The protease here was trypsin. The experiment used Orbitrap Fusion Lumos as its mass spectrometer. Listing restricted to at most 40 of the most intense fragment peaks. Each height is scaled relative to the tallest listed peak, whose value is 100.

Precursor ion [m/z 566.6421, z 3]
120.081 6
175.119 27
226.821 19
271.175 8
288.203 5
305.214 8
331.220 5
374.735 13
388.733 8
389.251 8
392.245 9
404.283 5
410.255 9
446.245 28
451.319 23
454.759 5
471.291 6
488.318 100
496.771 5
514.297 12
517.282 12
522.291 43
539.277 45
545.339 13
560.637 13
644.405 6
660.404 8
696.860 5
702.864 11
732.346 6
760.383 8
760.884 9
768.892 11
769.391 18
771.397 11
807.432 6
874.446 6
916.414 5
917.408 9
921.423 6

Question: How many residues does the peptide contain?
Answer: 11 residues.

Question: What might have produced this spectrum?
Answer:
* [TMTpro]-SLRDDTW[Dioxidation]VTLR	0.90

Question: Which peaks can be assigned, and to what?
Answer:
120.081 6 unassigned
175.119 27 y1
226.821 19 unassigned
271.175 8 y2-NH3
288.203 5 y2
305.214 8 intact tag
331.220 5 b3++
374.735 13 unassigned
388.733 8 b4++
389.251 8 y3
392.245 9 b1
404.283 5 unassigned
410.255 9 unassigned
446.245 28 b5++
451.319 23 unassigned
454.759 5 unassigned
471.291 6 y4-NH3
488.318 100 y4
496.771 5 b6++
514.297 12 unassigned
517.282 12 unassigned
522.291 43 unassigned
539.277 45 unassigned
545.339 13 unassigned
560.637 13 parent-H2O+++
644.405 6 b3-NH3
660.404 8 unassigned
696.860 5 b9-H2O++
702.864 11 unassigned
732.346 6 unassigned
760.383 8 unassigned
760.884 9 unassigned
768.892 11 unassigned
769.391 18 unassigned
771.397 11 unassigned
807.432 6 y6
874.446 6 b5-NH3
916.414 5 unassigned
917.408 9 unassigned
921.423 6 unassigned